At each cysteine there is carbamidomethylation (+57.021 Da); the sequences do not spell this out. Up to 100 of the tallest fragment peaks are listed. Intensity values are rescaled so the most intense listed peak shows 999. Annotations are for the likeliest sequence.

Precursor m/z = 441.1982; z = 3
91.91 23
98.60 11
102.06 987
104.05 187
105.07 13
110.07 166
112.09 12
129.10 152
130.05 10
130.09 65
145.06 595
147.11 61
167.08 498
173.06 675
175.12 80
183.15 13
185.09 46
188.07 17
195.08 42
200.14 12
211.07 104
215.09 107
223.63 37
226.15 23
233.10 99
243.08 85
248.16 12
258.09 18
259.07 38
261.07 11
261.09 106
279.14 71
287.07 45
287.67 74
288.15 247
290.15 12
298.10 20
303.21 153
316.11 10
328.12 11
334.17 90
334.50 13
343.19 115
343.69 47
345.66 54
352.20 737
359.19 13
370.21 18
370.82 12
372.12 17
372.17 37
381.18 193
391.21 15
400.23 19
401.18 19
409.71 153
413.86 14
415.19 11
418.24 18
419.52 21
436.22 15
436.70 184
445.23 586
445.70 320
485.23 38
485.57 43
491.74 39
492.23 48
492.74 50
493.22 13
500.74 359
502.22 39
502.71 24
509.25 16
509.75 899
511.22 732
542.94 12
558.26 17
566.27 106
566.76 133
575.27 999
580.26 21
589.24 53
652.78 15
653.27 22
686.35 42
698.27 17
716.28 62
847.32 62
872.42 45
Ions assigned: 147.11 is y1 | 303.21 is y2 | 418.24 is y3 | 287.67 is y4(2+) | 352.20 is y5(2+) | 409.71 is y6(2+) | 445.23 is y7(2+) | 509.75 is y8(2+) | 575.27 is y9(2+) | 173.06 is b1 | 129.10 is y1-18 | 130.09 is y1-17 | 400.23 is y3-18 | 686.35 is y5-17 | 343.19 is y5-18(2+) | 343.69 is y5-17(2+) | 872.42 is y7-17 | 436.22 is y7-18(2+) | 500.74 is y8-18(2+) | 566.27 is y9-18(2+) | 566.76 is y9-17(2+) | 145.06 is a1 | 233.10 is internal-ME-28 | 243.08 is internal-ME-18 | 261.09 is internal-ME | 401.18 is internal-DER | 102.06 is imm. E | 104.05 is imm. M | 112.09 is imm. R-17
Assignment: [Carbamyl]-EMEADERDRK (almost certain, 99%)
Formula: C50H84N18O22S
Mass error: -0.0 ppm
Share of listed intensity explained: 65%
Bonds covered: 9 of 9
Species: Homo sapiens
Measured neutral mass: 1320.573 Da

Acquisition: The sample was prepared from Homo sapiens. The sample: strain: U2OS; treatment: hydroxyurea; time: 24 h; extract: His10-SUMO-2 conjugate purification (denaturing). Proteins were digested with trypsin. Peptide fragmentation: HCD.